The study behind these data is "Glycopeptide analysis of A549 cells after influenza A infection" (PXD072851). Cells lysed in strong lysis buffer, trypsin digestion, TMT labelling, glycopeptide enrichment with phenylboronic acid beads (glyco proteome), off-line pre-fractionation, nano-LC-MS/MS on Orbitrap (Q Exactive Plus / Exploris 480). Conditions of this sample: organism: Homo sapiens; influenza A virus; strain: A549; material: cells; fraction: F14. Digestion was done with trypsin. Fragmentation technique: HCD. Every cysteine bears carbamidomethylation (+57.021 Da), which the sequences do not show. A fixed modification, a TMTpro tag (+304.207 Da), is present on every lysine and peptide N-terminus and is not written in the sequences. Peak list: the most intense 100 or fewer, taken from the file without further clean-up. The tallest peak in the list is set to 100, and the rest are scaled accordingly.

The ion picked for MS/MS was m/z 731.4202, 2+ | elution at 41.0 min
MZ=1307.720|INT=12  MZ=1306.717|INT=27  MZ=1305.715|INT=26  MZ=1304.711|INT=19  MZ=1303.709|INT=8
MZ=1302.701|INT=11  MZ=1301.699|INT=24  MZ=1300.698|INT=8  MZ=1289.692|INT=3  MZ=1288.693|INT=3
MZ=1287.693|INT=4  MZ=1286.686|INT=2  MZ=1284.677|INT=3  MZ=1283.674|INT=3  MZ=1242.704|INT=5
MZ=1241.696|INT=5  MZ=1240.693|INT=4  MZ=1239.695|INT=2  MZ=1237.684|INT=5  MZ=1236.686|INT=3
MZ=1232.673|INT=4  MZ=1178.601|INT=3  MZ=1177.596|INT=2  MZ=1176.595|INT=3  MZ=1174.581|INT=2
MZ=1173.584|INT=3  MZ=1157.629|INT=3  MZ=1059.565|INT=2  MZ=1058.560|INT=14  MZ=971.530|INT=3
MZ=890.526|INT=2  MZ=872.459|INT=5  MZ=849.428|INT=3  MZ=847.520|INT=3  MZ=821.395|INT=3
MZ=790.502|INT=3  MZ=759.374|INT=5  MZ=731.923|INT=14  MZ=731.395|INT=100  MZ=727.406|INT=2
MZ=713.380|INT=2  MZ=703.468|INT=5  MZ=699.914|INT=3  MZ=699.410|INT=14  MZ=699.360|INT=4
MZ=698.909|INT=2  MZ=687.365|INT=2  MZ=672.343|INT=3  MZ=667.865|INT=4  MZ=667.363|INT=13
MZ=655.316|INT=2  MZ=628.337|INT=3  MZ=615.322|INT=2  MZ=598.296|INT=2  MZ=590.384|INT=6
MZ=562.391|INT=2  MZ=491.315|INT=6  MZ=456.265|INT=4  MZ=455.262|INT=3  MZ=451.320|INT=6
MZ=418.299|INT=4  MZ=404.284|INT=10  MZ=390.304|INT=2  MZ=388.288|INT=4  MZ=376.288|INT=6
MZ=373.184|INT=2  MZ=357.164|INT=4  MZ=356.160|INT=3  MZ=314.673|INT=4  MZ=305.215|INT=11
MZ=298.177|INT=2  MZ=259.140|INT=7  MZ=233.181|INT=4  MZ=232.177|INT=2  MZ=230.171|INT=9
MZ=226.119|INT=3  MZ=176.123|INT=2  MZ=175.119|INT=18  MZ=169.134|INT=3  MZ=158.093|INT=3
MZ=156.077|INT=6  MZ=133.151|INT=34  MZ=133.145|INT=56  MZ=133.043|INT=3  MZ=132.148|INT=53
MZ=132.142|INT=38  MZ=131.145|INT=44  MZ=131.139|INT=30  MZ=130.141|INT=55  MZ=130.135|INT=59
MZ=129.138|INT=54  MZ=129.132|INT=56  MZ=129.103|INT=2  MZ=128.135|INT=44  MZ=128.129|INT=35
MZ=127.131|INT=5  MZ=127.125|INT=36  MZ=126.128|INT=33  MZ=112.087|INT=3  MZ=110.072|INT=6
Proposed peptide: VSVISGPQNTR (0.99)
Modifications: only the fixed ones; Precursor error: -0.9 ppm; Backbone bonds with an ion: 7 of 10; Measured neutral mass: 1460.826 Da; Residues whose order the peaks leave open: P7-T10
Marked peaks: 130.135 (reporter), 133.145 (reporter), 129.132 (reporter), 130.141 (reporter), 129.138 (reporter), 132.148 (reporter), 131.145 (reporter), 128.135 (reporter), 132.142 (reporter), 127.125 (reporter), 128.129 (reporter), 133.151 (reporter), 126.128 (reporter), 131.139 (reporter), 175.119 (y1), 1058.560 (y10), 305.215 (cleaved tag), 404.284 (b1), 259.140 (y2-NH3), 376.288 (a1), 590.384 (b3), 491.315 (b2), 703.468 (b4), 759.374 (y7), 127.131 (reporter), 872.459 (y8), 672.343 (y6), 847.520 (b6), 971.530 (y9), 790.502 (b5), 158.093 (y1-NH3), 112.087 (R-NH3 immonium), 655.316 (y6-NH3), 615.322 (y5), 562.391 (a3), 1059.565 (y10 13C), 176.123 (y1 13C), 373.184 (y3-NH3), 598.296 (y5-NH3)